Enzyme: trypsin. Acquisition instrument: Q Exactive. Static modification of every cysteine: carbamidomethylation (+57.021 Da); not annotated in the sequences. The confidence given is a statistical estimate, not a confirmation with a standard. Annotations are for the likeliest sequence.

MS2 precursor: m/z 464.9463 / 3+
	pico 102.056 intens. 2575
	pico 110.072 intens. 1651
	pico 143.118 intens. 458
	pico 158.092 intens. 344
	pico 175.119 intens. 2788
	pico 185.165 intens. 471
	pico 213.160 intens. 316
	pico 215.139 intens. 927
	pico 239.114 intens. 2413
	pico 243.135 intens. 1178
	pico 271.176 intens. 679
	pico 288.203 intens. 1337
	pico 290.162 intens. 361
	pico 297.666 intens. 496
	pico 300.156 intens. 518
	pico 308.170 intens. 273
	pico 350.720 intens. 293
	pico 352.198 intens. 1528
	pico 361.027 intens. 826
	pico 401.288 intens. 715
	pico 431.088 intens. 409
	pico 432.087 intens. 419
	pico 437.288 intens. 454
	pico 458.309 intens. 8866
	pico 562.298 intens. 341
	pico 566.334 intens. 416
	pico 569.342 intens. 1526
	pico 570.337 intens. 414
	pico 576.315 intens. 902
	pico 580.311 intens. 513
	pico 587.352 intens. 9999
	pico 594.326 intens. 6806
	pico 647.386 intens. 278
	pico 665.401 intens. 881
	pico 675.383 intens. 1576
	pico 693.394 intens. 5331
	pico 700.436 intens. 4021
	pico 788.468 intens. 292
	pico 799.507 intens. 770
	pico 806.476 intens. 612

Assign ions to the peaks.
102.056 = imm E, 110.072 = imm H, 158.092 = y1-NH3, 175.119 = y1, 185.165 = int. VL-CO, 213.160 = int. VL, 215.139 = int. TL, 239.114 = b2, 243.135 = int. IE, 271.176 = y2-NH3, 288.203 = y2, 297.666 = b5²⁺, 300.156 = int. LEG, 350.720 = y6²⁺, 352.198 = b3, 401.288 = y3, 458.309 = y4, 566.334 = a5, 569.342 = y5-H2O, 570.337 = y5-H2O 13C, 576.315 = b5-H2O, 587.352 = y5, 594.326 = b5, 665.401 = a6, 675.383 = b6-H2O, 693.394 = b6, 700.436 = y6, 788.468 = b7-H2O, 799.507 = y7, 806.476 = b7

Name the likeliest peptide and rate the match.
1. HTLIEVLEGLLR [almost certain]

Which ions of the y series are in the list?
y1, y2, y3, y4, y5, y6 and y7.

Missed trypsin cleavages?
None present.

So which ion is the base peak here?
m/z 587.352 is due to y5, that is, the last 5 residues (EGLLR), charge 1+.